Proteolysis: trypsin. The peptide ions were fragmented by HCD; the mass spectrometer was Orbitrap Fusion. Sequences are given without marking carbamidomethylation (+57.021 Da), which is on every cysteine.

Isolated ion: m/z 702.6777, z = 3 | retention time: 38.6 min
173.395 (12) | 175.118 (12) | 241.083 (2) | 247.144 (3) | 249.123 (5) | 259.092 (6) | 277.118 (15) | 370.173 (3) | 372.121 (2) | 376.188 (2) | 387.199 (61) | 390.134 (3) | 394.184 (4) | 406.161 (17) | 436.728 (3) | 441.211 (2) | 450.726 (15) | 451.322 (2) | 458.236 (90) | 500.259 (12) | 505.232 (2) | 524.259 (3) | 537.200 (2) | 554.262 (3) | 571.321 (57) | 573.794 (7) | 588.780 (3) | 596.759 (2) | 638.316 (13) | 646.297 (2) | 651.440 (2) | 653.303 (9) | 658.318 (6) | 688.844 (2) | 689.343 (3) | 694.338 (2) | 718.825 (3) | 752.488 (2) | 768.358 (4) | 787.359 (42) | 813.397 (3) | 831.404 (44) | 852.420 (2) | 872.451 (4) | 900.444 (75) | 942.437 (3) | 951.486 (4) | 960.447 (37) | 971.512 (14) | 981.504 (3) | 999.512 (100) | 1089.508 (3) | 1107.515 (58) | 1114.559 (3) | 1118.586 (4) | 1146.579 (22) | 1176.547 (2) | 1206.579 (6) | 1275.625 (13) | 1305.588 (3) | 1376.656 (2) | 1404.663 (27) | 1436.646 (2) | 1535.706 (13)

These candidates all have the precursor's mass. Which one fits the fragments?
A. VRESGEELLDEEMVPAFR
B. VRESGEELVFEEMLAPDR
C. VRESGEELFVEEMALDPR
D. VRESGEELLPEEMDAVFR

Selected: B, VRESGEELVFEEMLAPDR. Matched b and y ions stand at 7 for A, 23 for B, 19 for C and 7 for D.

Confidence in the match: 0.99
Assigned peaks: y1+ = 175.118, internal EE-H2O = 241.083, internal VF = 247.144, internal FE-CO = 249.123, internal EE = 259.092, internal FE = 277.118, y3-NH3+ = 370.173, internal EEM-H2O = 372.121, internal VFE = 376.188, y3+ = 387.199, internal EEM = 390.134, b7++ = 394.184, internal FEE = 406.161, y4-NH3+ = 441.211, b8++ = 450.726, y4+ = 458.236, b9++ = 500.259, internal VFEE = 505.232, internal FEEM = 537.200, y9++ = 554.262, y5+ = 571.321, b10++ = 573.794, b11++ = 638.316, b6+ = 658.318, b13++ = 768.358, b7+ = 787.359, y7-H2O+ = 813.397, y7+ = 831.404, a8+ = 872.451, b8+ = 900.444, y8-H2O+ = 942.437, y8+ = 960.447, a9+ = 971.512, b9-H2O+ = 981.504, b9+ = 999.512, y9-H2O+ = 1089.508, y9+ = 1107.515, a10+ = 1118.586, b10+ = 1146.579, y10+ = 1206.579, b11+ = 1275.625, b12+ = 1404.663, b13+ = 1535.706